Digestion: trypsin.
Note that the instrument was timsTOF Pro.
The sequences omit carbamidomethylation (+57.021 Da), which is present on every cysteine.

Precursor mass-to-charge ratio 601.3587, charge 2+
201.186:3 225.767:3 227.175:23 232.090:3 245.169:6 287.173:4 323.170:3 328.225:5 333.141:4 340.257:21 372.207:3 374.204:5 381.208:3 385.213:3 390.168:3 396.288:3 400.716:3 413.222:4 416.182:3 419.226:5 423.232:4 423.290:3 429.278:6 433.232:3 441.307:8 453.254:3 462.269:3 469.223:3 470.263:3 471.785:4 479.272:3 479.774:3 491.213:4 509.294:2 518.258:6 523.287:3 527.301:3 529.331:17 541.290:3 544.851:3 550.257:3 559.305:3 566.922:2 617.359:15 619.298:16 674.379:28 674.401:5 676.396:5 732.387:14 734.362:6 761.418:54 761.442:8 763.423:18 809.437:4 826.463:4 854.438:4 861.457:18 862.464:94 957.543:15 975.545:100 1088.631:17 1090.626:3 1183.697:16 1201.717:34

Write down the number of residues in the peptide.
It has 12 residues.

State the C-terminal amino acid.
K, that is, lysine.

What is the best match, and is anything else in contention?
- LLLTSGSTGKPK: 99%

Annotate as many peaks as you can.
429.278 y4; 617.359 y6; 674.379 y7; 761.418 y8; 381.208 y8^2; 862.464 y9; 975.545 y10; 1088.631 y11; 227.175 b2; 340.257 b3; 441.307 b4; 479.774 b10^2; 372.207 y8-H2O^2; 957.543 y10-H2O; 479.272 y10-H2O^2; 423.290 b4-H2O; 1201.717 precursor; 232.090 internal SGS; 328.225 internal LLT; 333.141 internal TSGS; 374.204 internal STGK